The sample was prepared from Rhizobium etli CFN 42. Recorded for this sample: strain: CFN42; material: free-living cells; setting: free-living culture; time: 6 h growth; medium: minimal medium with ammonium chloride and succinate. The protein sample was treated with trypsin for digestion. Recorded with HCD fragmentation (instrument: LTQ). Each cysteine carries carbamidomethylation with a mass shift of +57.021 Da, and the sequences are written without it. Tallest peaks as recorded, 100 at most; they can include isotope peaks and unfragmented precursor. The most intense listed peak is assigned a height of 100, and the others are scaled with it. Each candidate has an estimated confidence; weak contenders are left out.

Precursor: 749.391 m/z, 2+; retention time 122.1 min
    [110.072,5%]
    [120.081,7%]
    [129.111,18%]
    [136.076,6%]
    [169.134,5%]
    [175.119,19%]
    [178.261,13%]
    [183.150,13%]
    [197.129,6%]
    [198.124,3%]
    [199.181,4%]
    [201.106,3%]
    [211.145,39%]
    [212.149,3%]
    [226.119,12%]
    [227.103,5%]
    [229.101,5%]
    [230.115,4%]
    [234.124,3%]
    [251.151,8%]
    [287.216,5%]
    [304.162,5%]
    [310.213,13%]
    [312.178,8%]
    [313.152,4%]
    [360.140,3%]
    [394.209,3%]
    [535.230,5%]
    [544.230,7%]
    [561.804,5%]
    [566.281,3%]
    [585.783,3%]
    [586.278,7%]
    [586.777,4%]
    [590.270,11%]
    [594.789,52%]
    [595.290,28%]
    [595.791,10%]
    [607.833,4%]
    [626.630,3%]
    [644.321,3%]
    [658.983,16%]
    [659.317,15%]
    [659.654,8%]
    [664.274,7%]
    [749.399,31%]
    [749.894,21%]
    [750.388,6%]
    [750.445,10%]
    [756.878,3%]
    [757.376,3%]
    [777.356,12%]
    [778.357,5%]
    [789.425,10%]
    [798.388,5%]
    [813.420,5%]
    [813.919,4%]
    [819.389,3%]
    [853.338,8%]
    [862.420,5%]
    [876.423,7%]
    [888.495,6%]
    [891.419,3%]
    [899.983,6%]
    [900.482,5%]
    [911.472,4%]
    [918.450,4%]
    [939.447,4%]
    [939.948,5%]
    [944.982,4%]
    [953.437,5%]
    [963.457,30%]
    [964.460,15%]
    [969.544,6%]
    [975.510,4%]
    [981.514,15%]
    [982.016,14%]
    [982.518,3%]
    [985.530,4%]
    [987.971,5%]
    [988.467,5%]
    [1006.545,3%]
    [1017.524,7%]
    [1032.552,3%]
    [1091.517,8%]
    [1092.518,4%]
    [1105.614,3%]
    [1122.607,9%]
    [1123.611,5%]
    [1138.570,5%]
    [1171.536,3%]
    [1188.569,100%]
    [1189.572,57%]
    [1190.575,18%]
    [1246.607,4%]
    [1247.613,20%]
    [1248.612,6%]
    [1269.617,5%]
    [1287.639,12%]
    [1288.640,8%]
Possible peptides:
1. LPVPQSVLECAER, probability 99%
Elemental formula: C64H108N18O21S
Calculated monoisotopic mass: 1496.7657 Da
Backbone bonds with an ion: 10 of 12
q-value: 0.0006
Neutral mass: 1496.767 Da
Labelled peaks:
169.134 → internal-PV-CO
175.119 → y1
183.150 → a2
197.129 → internal-PV
198.124 → internal-PQ-CO
211.145 → b2
212.149 → b2 isotope
226.119 → internal-PQ
304.162 → y2
310.213 → b3
313.152 → internal-PQS
535.230 → y4
585.783 → y10-H2O^2
586.278 → y10-NH3^2
586.777 → y10-NH3^2 isotope
594.789 → y10^2
595.290 → y10^2 isotope
595.791 → y10^2 2nd isotope
644.321 → y11^2
664.274 → y5
777.356 → y6
778.357 → y6 isotope
876.423 → y7
963.457 → y8
964.460 → y8 isotope
1091.517 → y9
1092.518 → y9 isotope
1171.536 → y10-NH3
1188.569 → y10
1189.572 → y10 isotope
1190.575 → y10 2nd isotope
1269.617 → y11-H2O
1287.639 → y11
1288.640 → y11 isotope